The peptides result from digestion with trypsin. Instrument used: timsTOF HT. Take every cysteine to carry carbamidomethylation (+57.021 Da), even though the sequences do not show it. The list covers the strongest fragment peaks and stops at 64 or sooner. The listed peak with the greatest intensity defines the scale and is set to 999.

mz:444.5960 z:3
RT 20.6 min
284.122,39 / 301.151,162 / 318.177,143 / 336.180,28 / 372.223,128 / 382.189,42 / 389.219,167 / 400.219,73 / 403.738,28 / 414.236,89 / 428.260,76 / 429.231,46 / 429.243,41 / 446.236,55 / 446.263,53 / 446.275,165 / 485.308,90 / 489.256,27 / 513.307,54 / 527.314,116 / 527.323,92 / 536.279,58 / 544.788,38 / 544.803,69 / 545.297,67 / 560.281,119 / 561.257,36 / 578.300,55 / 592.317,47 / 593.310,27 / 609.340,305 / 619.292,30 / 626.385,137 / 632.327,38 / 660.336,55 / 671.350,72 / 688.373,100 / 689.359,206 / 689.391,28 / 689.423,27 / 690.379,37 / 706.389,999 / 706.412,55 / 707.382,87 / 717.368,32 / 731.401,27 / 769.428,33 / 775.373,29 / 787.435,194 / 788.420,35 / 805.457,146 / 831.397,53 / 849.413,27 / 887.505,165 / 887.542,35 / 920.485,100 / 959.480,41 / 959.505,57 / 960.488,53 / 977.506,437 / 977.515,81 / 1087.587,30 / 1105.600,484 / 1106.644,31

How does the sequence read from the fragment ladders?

In neutral form, the 3+ precursor at m/z 444.5960 has a mass of 1330.766 Da.

Take water plus a proton (19.018) as the start and read the y series from the C-terminus:
y(n) 318.177: +299.159 = a gap that fits L/I + W (order open)
y(n) 446.275: +128.098 = K
y(n) 609.340: +163.065 = Y
y(n) 706.389: +97.049 = P
y(n) 805.457: +99.068 = V
y(n) 920.485: +115.028 = D
y(n) 977.506: +57.021 = G
y(n) 1105.600: +128.094 = K
Beyond the last y ion, up to the whole peptide (MH+): 226.17 = perhaps L/I + L/I

Stepping through the b ions from the N-terminus, beginning from a proton (1.007):
b(n) 527.323: +526.316 = a gap, not read here
b(n) 626.385: +99.062 = V

Result: <gap 226.17>KGDVPYK<gap 299.159>, incomplete where a mass is shown.

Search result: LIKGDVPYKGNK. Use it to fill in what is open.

LI weighs 226.168, for the gap of 226.17.
GNK weighs 299.159, for the gap of 299.159.
The whole peptide comes to 1330.761 Da, against 1330.766 measured.

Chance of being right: 0.99
Ions assigned: 301.151 y3-NH3, 318.177 y3, 389.219 int. PYK, 400.219 int. KGDV, 414.236 int. IKGD, 428.260 y4-H2O, 429.243 y4-NH3, 446.275 y4, 489.256 y9++, 527.314 b10-H2O++, 527.323 b5, 544.788 y10-NH3++, 560.281 int. PYKGN, 592.317 y5-NH3, 609.340 y5, 626.385 b6, 689.359 y6-NH3, 706.389 y6, 706.412 b7-NH3, 788.420 y7-NH3, 805.457 y7, 920.485 y8, 959.505 y9-H2O, 960.488 y9-NH3, 977.506 y9, 1087.587 y10-H2O, 1105.600 y10